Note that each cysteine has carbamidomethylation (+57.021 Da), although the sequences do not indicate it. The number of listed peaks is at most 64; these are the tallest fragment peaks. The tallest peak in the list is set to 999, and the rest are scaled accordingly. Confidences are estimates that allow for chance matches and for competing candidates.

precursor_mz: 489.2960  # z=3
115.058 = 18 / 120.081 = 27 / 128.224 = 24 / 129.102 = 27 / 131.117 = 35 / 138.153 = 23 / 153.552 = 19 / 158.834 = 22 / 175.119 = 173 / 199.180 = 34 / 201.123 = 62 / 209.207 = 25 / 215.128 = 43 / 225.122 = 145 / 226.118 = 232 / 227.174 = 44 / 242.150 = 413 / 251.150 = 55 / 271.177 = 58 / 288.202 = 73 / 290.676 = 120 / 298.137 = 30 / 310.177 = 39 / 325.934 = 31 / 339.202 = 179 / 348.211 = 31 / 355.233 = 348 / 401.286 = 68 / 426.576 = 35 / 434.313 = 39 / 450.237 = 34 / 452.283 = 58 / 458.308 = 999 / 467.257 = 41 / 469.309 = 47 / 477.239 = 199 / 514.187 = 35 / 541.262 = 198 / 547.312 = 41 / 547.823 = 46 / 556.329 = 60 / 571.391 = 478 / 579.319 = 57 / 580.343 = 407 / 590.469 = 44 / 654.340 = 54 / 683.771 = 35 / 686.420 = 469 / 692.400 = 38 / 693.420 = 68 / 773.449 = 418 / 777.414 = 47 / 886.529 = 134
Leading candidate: LQLPQLSDLGLLR
Confidence in the match: secure, 99%
PTMs: none; Elemental formula: C66H116N18O19; Calculated mass: 1464.8664 Da; Mass error: -0.2 ppm; Backbone bonds with an ion: 11 of 12; Species: Homo sapiens; Measured neutral mass: 1464.866 Da; Stretches of unproven order: L1-Q2
Fragment assignments: 175.119 y_1, 199.180 int LL-CO, 201.123 int LS, 225.122 b_2-NH3, 226.118 int PQ, 227.174 int LL, 242.150 b_2, 271.177 y_2-NH3, 288.202 y_2, 339.202 int QLP, 355.233 b_3, 401.286 y_3, 452.283 b_4, 458.308 y_4, 467.257 int QLPQ, 541.262 int PQLSD, 556.329 y_10++, 571.391 y_5, 580.343 b_5, 654.340 int PQLSDL, 686.420 y_6, 693.420 b_6, 773.449 y_7, 886.529 y_8

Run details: Biological source: Homo sapiens. Precursors were fragmented using HCD.